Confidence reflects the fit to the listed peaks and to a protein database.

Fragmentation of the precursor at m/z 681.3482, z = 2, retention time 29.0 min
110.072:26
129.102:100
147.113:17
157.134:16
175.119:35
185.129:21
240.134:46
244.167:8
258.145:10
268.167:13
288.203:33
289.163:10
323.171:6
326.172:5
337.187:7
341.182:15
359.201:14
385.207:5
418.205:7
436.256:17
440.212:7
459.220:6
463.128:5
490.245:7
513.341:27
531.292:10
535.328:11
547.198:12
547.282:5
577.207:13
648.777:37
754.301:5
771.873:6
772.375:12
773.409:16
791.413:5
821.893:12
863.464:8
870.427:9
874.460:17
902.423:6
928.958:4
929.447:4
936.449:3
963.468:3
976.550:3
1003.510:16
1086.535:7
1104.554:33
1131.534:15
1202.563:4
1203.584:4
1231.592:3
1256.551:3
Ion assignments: [(175.119, "y1 +R"), (289.163, "y2 +N"), (418.205, "y3 +E"), (531.292, "y4 +L"), (773.409, "y6 +LE"), (874.460, "y7 +T"), (1003.510, "y8 +E"), (1104.554, "y9 +T"), (258.145, "b2 +EK"), (1086.535, "y9-H2O"), (240.134, "b2-H2O"), (341.182, "b3-H2O")]
Proposed sequence: EKTETLELENR
Est. probability: 0.99
Also possible: none found
Mods: none
Chemical formula: C56H96N16O23
Intensity explained: 29%

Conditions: Organism of origin: Mus musculus. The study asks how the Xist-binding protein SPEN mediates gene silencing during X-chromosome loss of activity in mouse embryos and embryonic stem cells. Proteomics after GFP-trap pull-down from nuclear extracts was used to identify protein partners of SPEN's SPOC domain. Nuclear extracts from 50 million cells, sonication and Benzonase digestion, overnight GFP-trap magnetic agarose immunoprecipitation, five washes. Conditions of this sample: material: nuclear extract; extract: GFP-trap immunoprecipitate. Enzyme used for proteolysis: trypsin. Peptides were fragmented with HCD and the spectra were recorded on Q Exactive HF-X.